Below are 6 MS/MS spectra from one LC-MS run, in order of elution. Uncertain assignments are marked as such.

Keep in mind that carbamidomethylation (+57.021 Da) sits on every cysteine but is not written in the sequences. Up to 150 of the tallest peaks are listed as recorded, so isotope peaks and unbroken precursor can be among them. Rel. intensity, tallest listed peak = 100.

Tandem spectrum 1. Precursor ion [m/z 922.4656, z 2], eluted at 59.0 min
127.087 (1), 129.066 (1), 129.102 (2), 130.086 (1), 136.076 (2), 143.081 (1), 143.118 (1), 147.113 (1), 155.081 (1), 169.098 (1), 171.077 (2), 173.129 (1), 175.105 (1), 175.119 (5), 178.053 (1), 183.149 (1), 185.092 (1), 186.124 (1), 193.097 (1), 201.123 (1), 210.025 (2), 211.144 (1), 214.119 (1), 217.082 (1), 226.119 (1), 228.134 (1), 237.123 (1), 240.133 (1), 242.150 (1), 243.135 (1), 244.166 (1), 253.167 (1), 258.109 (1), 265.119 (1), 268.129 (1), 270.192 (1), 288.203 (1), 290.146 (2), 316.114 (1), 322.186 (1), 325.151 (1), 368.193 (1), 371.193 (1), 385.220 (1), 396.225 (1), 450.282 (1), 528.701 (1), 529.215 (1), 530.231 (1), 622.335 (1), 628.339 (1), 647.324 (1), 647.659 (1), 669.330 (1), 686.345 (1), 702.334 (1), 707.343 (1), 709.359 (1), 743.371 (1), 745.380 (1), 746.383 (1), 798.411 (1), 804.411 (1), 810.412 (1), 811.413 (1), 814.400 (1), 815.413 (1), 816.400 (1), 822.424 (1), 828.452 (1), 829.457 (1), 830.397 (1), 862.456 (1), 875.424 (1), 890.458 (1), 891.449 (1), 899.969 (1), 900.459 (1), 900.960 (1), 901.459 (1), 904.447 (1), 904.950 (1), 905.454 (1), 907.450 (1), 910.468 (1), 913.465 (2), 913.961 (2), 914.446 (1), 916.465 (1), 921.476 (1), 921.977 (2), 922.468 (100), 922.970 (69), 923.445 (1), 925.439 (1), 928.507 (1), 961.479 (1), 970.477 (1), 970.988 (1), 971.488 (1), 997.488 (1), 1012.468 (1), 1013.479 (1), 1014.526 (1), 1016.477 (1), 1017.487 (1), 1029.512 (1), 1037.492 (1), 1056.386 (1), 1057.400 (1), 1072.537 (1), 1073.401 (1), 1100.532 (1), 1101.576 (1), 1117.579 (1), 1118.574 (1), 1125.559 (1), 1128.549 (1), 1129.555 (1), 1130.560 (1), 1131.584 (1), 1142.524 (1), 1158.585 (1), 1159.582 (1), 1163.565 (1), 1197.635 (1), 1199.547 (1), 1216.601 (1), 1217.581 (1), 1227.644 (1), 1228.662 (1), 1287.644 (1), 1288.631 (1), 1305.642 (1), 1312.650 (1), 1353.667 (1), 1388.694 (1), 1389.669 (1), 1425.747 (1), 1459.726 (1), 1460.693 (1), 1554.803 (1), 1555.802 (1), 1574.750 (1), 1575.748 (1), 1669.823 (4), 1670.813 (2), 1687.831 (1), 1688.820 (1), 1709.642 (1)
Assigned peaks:
- y1, 175.119
- y2, 290.146
- y6, 686.345
- y7, 743.371
- y8, 830.397
- y9, 1016.477
- y10, 1129.555
- y11, 1216.601
- y12, 1287.644
- y13, 1388.694
- y14, 1459.726
- y15, 1574.750
- b2, 270.192
- b3, 385.220
- b6, 628.339
- b8, 828.452
- b9, 1014.526
- b10, 1101.576
- b11, 1158.585
- b13, 1312.650
- b14, 1425.747
- b15, 1554.803
- b16, 1669.823
- y6-NH3, 669.330
- y11-NH3, 1199.547
- b2-NH3, 253.167
- b3-NH3, 368.193
- precursor-H2O++, 913.465
- precursor++, 922.468
- precursor-H2O++ iso1, 913.961
- precursor++ iso1, 922.970
- y9 iso1, 1017.487
- y10 iso1, 1130.560
- b11 iso1, 1159.582
- b15 iso1, 1555.802
- y15 iso1, 1575.748
- b16 iso1, 1670.813
Proposed peptide: LRN(+0.98)ATASLWSGPGLEDR - secure, 99%

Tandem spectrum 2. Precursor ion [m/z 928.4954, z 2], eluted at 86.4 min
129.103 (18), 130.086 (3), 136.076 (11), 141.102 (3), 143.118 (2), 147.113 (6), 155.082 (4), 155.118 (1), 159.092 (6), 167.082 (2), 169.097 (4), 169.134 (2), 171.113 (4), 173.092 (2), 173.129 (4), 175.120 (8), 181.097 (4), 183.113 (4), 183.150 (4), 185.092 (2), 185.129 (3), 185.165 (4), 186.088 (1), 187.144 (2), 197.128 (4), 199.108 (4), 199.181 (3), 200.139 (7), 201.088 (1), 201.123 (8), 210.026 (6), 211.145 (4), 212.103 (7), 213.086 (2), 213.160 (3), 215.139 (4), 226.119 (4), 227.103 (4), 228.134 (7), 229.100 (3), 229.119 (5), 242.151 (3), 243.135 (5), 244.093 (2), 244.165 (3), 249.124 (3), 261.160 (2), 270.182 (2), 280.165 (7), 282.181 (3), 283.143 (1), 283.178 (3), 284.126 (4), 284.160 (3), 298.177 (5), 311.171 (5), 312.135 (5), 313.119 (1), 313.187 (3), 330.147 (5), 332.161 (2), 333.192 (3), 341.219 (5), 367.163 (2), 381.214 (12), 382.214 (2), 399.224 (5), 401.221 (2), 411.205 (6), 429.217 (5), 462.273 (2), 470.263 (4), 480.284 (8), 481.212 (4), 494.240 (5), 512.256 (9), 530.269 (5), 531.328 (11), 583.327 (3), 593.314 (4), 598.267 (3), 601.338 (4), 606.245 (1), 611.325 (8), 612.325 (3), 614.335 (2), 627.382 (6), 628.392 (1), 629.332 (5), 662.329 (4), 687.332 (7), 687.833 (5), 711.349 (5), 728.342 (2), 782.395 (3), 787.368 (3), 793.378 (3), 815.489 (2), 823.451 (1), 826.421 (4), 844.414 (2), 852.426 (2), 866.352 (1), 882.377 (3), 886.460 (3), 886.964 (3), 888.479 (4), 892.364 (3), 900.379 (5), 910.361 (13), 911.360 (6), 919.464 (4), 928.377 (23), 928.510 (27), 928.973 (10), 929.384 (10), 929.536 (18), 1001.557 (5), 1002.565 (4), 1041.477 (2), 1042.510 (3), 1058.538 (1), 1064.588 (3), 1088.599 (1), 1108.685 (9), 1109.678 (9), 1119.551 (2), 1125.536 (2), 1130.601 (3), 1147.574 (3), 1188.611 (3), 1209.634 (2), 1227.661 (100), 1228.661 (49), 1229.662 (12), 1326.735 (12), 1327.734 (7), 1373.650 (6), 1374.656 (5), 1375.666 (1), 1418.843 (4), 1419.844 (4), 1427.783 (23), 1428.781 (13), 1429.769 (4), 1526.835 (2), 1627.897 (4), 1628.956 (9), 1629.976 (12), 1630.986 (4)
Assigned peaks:
- y1, 175.120
- y5, 531.328
- y8, 888.479
- y9, 1001.557
- y10, 1130.601
- y11, 1227.661
- y11++, 614.335
- y12, 1326.735
- y13, 1427.783
- y14, 1526.835
- y15, 1627.897
- b2, 229.100
- b3, 330.147
- b4, 429.217
- b5, 530.269
- b6, 629.332
- y11-H2O, 1209.634
- b3-H2O, 312.135
- b4-H2O, 411.205
- b5-H2O, 512.256
- b6-H2O, 611.325
- a4, 401.221
- a6, 601.338
- internal-VGL, 270.182
- internal-PTV-H2O, 280.165
- internal-PTV, 298.177
- internal-PTVT, 399.224
- b6-H2O iso1, 612.325
- y9 iso1, 1002.565
- y11 iso1, 1228.661
- y11 iso2, 1229.662
- y12 iso1, 1327.734
- y13 iso1, 1428.781
Proposed peptide: MPTVTVPQ(+0.98)LELDVGLSR - secure, 99%

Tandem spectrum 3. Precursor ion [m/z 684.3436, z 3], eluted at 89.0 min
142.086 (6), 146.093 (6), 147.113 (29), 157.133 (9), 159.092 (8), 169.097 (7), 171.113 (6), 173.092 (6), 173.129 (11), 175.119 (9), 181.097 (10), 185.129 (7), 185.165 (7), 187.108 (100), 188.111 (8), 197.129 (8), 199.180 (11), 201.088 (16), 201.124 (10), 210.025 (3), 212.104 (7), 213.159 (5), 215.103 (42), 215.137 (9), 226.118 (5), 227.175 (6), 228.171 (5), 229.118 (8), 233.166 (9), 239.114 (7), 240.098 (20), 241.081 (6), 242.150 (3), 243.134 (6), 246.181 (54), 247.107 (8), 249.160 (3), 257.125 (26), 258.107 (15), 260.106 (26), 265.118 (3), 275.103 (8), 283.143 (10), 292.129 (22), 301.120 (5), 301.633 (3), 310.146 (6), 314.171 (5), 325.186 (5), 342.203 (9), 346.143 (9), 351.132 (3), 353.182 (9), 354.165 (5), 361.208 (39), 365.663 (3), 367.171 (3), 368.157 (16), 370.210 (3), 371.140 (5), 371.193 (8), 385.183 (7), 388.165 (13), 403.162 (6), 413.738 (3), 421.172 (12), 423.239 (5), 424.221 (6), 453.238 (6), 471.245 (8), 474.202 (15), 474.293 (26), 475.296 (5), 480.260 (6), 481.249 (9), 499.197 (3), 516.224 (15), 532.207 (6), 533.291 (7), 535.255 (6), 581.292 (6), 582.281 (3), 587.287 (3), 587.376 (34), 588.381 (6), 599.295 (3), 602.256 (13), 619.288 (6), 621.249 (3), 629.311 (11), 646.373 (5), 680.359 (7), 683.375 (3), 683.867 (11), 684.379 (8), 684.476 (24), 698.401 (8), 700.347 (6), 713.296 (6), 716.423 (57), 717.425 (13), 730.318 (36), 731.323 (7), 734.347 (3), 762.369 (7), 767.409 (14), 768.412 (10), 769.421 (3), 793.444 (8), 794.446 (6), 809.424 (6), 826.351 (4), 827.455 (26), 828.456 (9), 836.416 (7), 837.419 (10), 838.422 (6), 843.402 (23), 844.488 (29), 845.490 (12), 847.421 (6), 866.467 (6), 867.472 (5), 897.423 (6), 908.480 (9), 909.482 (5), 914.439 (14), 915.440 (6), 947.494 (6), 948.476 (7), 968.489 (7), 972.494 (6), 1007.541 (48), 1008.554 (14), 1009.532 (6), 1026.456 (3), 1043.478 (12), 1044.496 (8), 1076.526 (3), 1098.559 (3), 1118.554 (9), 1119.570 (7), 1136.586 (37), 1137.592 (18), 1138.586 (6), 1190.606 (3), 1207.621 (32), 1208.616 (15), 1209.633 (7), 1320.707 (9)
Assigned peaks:
- y1, 147.113
- y2, 246.181
- y3, 361.208
- y4, 474.293
- y5, 587.376
- y6, 716.423
- y8, 1007.541
- y9, 1136.586
- y10, 1207.621
- y11, 1320.707
- b2, 215.103
- b3, 346.143
- b4, 474.202
- b5, 602.256
- b6, 730.318
- b7, 843.402
- b8, 914.439
- b9, 1043.478
- y2-H2O, 228.171
- y7-NH3, 827.455
- y7-H2O++, 413.738
- b6-NH3, 713.296
- b9-NH3, 1026.456
- a2, 187.108
- internal-LA-CO, 157.133
- internal-AE-CO, 173.092
- internal-LA, 185.129
- internal-LL-CO, 199.180
- internal-AE, 201.088
- internal-LD-CO, 201.124
- internal-EL-CO, 215.137
- internal-LL, 227.175
- internal-LD, 229.118
- internal-QE-H2O, 240.098
- internal-QL, 242.150
- internal-EL, 243.134
- internal-QQ, 257.125
- internal-QE, 258.107
- internal-MQ, 260.106
- internal-YQ, 292.129
- internal-LAE, 314.171
- internal-LLD, 342.203
- internal-QEL-H2O, 353.182
- internal-QQL, 370.210
- internal-QEL, 371.193
- internal-QQQ, 385.183
- internal-MQQ, 388.165
- internal-EYQ-H2O, 403.162
- internal-EYQ, 421.172
- internal-ELLD, 471.245
- internal-MQQQ, 516.224
- a2 iso1, 188.111
- y4 iso1, 475.296
- y5 iso1, 588.381
- y6 iso1, 717.425
- b6 iso1, 731.323
- y7-NH3 iso1, 828.456
- b8 iso1, 915.440
- y9 iso1, 1137.592
- y9 iso2, 1138.586
- y10 iso1, 1208.616
Proposed peptide: DVMQQQLAEYQELLDVK at M+1 - probable, 90%

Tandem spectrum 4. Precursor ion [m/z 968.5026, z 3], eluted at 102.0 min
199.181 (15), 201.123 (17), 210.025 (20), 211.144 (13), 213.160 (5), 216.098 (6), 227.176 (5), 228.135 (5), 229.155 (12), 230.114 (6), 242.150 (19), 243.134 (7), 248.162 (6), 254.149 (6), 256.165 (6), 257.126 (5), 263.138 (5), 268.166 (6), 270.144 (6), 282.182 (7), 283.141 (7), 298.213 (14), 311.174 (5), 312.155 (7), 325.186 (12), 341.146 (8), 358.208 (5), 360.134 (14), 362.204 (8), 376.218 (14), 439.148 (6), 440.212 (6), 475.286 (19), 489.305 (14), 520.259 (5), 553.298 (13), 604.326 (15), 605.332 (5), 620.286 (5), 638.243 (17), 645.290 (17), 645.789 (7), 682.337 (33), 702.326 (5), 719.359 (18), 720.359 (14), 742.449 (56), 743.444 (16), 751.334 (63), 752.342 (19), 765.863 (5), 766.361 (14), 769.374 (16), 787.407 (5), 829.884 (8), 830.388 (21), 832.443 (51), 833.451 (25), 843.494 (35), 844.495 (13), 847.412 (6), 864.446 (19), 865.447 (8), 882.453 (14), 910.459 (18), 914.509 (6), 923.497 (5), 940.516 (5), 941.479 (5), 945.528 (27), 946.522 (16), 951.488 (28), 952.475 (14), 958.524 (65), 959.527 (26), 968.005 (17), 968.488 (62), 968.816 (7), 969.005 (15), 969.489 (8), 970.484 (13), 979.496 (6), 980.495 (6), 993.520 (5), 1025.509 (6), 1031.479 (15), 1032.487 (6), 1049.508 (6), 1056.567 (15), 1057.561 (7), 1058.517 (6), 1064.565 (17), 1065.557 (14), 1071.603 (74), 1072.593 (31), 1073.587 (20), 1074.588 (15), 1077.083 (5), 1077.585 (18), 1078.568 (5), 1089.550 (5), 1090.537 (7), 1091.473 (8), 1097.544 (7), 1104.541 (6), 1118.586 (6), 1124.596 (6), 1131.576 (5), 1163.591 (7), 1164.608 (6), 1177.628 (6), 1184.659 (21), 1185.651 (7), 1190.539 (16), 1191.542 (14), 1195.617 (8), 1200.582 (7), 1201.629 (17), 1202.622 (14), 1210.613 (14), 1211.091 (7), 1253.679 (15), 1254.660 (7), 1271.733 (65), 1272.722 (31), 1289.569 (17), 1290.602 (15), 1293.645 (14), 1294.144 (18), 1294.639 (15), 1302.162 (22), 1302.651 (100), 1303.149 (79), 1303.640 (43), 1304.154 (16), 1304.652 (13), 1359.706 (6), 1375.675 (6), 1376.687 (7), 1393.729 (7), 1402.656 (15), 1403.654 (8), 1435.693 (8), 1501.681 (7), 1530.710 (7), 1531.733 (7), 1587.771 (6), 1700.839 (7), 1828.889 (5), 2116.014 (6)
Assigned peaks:
- y4, 362.204
- y5, 475.286
- y8, 742.449
- y9, 843.494
- y10, 958.524
- y11, 1071.603
- y13, 1271.733
- y21++, 1077.083
- b3, 439.148
- b5, 638.243
- b6, 751.334
- b9, 1091.473
- b10, 1190.539
- y2-NH3, 201.123
- y10-H2O, 940.516
- b13-H2O, 1501.681
- internal-SGA, 216.098
- internal-PGI, 268.166
- internal-PN(+0.98)Q, 341.146
- internal-CAQ, 360.134
- internal-PN(+0.98)QV, 440.212
- internal-PN(+0.98)QVL, 553.298
- b6 iso1, 752.342
- y9 iso1, 844.495
- y10 iso1, 959.527
- b10 iso1, 1191.542
Proposed peptide: FMCAQLPN(+0.98)QVLESISIIDTPGILSGAK - uncertain, 55%; or FMCAQLPNQ(+0.98)VLESISIIDTPGILSGAK - outside chance, 35%

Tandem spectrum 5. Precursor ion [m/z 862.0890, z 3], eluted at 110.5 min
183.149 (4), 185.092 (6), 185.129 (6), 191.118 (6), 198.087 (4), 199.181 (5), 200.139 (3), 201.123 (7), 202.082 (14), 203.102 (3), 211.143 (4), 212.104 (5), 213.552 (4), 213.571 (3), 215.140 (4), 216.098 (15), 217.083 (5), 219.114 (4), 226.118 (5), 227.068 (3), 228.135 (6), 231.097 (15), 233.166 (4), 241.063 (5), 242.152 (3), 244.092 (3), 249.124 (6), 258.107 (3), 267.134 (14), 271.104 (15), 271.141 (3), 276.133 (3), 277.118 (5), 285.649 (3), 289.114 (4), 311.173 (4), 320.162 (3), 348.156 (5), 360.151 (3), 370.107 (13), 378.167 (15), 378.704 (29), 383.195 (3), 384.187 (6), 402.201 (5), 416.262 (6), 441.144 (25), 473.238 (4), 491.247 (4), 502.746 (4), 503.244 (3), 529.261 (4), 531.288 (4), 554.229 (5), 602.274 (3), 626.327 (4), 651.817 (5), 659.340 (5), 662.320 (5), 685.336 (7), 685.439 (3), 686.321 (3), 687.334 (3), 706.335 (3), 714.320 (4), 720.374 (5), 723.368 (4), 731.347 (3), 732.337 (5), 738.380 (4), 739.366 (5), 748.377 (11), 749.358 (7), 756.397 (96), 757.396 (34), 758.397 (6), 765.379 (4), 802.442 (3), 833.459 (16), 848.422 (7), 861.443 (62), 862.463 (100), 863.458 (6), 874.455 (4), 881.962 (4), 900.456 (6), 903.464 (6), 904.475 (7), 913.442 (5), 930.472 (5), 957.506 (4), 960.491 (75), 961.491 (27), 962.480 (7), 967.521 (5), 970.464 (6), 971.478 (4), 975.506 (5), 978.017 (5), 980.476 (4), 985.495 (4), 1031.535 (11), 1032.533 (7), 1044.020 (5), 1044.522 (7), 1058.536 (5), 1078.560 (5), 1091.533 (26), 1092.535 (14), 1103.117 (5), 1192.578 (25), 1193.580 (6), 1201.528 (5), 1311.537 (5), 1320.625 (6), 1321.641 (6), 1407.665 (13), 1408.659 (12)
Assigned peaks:
- y3, 416.262
- y4, 531.288
- y5, 659.340
- y6, 756.397
- y6++, 378.704
- y7, 903.464
- y8, 960.491
- y9, 1091.533
- y10, 1192.578
- y11, 1320.625
- y12, 1407.665
- b2, 202.082
- b3, 289.114
- b4, 402.201
- b5, 473.238
- b6, 602.274
- b7, 749.358
- b8, 848.422
- y6-H2O, 738.380
- y6-NH3, 739.366
- y11-H2O++, 651.817
- b3-H2O, 271.104
- b4-H2O, 384.187
- b7-H2O, 731.347
- internal-LA, 185.129
- internal-QS-H2O, 198.087
- internal-VQ-CO, 200.139
- internal-SL, 201.123
- internal-QS, 216.098
- internal-PQ, 226.118
- internal-VQ, 228.135
- internal-QI, 242.152
- internal-QD, 244.092
- internal-EF-CO, 249.124
- internal-EF, 277.118
- internal-AEF, 348.156
- y6 iso1, 757.396
- y6 iso2, 758.397
- y7 iso1, 904.475
- y8 iso1, 961.491
- y9 iso1, 1092.535
- y10 iso1, 1193.580
- y12 iso1, 1408.659
Proposed peptide: NSSLAEFVQSLSQTMGFPQDQIR at M+1 - probable, 90%

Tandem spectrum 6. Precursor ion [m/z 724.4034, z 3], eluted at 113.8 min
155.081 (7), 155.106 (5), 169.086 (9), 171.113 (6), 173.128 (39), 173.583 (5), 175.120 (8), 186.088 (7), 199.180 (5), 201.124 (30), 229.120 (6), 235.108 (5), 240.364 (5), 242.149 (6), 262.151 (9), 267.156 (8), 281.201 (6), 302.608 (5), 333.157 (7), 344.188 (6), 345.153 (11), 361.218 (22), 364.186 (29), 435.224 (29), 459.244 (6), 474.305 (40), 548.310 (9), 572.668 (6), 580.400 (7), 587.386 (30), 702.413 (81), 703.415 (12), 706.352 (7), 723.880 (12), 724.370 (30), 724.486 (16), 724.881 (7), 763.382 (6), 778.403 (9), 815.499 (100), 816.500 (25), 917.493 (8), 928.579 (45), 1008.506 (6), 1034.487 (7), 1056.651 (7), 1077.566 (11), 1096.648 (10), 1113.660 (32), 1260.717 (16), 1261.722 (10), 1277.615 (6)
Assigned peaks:
- y1, 175.120
- y2, 262.151
- y3, 361.218
- y4, 474.305
- y5, 587.386
- y6, 702.413
- y7, 815.499
- y8, 928.579
- y9, 1056.651
- y10, 1113.660
- y11, 1260.717
- b2, 201.124
- b3, 364.186
- b4, 435.224
- b5, 548.310
- y3-NH3, 344.188
- y10-NH3, 1096.648
- a2, 173.128
- internal-GQ, 186.088
- internal-LD, 229.120
- internal-YA, 235.108
- internal-QI, 242.149
- internal-QFG, 333.157
- y6 iso1, 703.415
- y7 iso1, 816.500
- y11 iso1, 1261.722
Proposed peptide: SLYAIFSQFGQILDILVSR at M+1 - probable, 90%

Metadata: The sample under study is from Homo sapiens. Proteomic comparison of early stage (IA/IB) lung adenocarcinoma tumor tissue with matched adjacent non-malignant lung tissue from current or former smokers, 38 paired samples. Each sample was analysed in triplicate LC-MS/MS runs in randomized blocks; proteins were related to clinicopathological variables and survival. Recorded for this sample: material: lung tissue; clinical group: adjacent non-malignant lung tissue; method: nanoLC-MS/MS, Q Exactive Plus, data-dependent, label-free. Enzyme used for proteolysis: trypsin. Fragmentation used: HCD.